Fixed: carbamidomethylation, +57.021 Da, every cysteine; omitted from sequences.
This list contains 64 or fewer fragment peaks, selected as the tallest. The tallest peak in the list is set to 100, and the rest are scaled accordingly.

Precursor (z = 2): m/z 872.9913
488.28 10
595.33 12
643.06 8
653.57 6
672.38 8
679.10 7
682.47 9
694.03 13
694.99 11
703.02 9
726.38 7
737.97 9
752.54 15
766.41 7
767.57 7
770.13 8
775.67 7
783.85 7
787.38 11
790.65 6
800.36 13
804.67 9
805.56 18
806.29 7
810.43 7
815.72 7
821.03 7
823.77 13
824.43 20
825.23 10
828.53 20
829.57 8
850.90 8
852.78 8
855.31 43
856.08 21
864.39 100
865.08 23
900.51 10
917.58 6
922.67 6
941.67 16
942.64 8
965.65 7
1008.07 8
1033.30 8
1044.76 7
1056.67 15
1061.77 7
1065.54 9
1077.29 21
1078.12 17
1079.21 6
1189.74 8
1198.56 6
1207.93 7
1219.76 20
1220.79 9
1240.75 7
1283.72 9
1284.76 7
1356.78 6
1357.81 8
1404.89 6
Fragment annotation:
y4: 488.28
b6-17: 672.38
y12-18^2+: 694.03
y12^2+: 703.02
y13^2+: 752.54
b7-17: 787.38
y7: 828.53
y7 13C: 829.57
prec-18^2+: 864.39
b8-17: 900.51
b8: 917.58
y8: 941.67
y8 13C: 942.64
y9: 1056.67
y10: 1219.76
y10 13C: 1220.79
b11-17: 1240.75
b12: 1356.78
y12: 1404.89
Top hit: QIVGKYDLPKDVLEK, 99%
Modified residues: none | Molecular formula: C80H133N19O24 | Precursor error: -5.2 ppm | Explained intensity: 39% | Observed mass: 1743.968 Da

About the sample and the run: The sample material stems from Chlamydomonas reinhardtii. Conditions of this sample: run type: fraction series; strain: UTEX 2337 (cell wall-less); material: whole cells; extract: nuclear extract (CelLytic PN kit); method: size exclusion fractionation (BioSep-SEC-s4000), Orbitrap Fusion; fraction: 34. The enzyme used for digestion was trypsin. Fragment tolerance: 0.5 m/z.